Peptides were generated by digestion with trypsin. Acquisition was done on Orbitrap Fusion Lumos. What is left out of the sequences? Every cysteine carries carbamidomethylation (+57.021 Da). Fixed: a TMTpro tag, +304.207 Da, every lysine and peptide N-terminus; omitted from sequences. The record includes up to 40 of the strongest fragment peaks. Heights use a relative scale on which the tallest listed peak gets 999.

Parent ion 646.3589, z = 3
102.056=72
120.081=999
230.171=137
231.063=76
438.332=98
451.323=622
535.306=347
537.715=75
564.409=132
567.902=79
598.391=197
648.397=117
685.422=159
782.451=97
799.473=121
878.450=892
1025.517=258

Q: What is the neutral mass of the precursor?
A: 1936.055 Da, found by subtracting 1.00728 from the m/z and multiplying the difference by 3.

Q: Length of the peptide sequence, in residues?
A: It has 11 residues.

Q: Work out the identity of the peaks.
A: y1 at 451.323, y2 at 598.391, y3 at 685.422, y4 at 799.473, b2 at 535.306, b3 at 648.397, b5 at 878.450, b6 at 1025.517, y4-NH3 at 782.451, internal-DD at 231.063, immonium E at 102.056, immonium F at 120.081

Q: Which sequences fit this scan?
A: TEIDDFLNSFK
Estimated probability: 0.99

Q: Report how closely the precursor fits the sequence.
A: The calculated m/z is 646.3552, so the error is +5.7 ppm.

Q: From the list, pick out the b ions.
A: b2, b3, b5 and b6.

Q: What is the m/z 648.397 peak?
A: The identity of the m/z 648.397 peak is b3: the first 3 residues (TEI), charge 1+.

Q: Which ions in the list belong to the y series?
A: y1, y2, y3 and y4.